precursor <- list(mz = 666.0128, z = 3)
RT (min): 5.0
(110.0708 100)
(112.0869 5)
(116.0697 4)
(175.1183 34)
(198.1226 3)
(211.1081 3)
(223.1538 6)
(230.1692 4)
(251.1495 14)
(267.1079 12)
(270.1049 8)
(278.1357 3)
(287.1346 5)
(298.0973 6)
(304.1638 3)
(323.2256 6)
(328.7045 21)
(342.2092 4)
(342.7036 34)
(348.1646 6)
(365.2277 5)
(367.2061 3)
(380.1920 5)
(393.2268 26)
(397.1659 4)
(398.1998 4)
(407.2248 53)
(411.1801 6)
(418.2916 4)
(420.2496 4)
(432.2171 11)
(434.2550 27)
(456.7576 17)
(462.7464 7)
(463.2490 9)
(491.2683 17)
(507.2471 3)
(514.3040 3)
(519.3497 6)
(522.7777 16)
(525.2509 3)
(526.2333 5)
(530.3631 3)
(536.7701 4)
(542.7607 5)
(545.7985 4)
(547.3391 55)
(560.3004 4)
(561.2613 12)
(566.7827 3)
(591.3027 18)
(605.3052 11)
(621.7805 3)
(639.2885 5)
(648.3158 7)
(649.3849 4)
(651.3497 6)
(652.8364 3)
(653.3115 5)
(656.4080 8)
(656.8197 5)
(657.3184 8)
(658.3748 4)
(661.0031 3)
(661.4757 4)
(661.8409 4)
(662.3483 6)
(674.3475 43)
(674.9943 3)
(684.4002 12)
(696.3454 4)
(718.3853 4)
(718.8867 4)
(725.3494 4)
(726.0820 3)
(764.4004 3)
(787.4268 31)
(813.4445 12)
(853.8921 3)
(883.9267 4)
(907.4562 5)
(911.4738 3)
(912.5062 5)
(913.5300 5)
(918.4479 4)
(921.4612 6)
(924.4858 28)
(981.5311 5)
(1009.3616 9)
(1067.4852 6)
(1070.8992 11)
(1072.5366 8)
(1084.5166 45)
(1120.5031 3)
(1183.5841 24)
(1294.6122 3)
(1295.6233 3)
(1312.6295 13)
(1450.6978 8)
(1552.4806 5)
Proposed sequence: [TMTpro]-ELHEVC[Carbamidomethyl]HLLEQER
Probability correct: 99%
Molecular formula: C79[13C]7H139N23[15N]2O27S; Calculated mass: 1995.0168 Da; Precursor error: -0.1 ppm; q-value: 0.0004; Organism: Homo sapiens; Stretches of unproven order: none
Explained peaks:
mz,ion
110.0708,imm H
547.3391,b2
407.2248,b4 2+
1084.5166,y8
674.3475,y5
175.1183,y1
342.7036,b3 2+
787.4268,y6
924.4858,y7
434.2550,b1
1183.5841,y9
456.7576,b5 2+
251.1495,int LH
1312.6295,y10
267.1079,int HE
561.2613,y4
813.4445,b4
684.4002,b3
605.3052,b7 2+
432.2171,y3
656.4080,a3
1072.5366,b6
657.3184,y5-NH3
462.7464,y7 2+
519.3497,a2
223.1538,int LH-CO
662.3483,b8 2+ M+1
298.0973,int C[Carbamidomethyl]H
411.1801,int C[Carbamidomethyl]HL
1067.4852,y8-NH3
912.5062,b5
907.4562,y7-NH3
112.0869,imm R-NH3
380.1920,int LHE
542.7607,y8 2+
656.8197,y10 2+
287.1346,y2-NH3
725.3494,y11 2+
661.8409,b8 2+
397.1659,int VC[Carbamidomethyl]H
718.8867,b9 2+ M+1
718.3853,b9 2+
536.7701,b6 2+
1295.6233,y10-H2O M+1
1294.6122,y10-H2O
304.1638,y2
652.8364,b8-H2O 2+

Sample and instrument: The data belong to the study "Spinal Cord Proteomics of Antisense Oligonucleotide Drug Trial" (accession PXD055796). Species sampled: Homo sapiens. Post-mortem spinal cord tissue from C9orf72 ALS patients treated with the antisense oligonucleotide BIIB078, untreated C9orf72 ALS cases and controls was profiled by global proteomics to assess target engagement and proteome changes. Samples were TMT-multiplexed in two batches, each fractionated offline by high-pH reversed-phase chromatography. The sample: run type: fraction series; material: spinal cord tissue; extract: high-pH reversed-phase peptide fraction; fraction: 58. Digestion protease: trypsin. Spectra from Orbitrap Astral, fragmentation method HCD.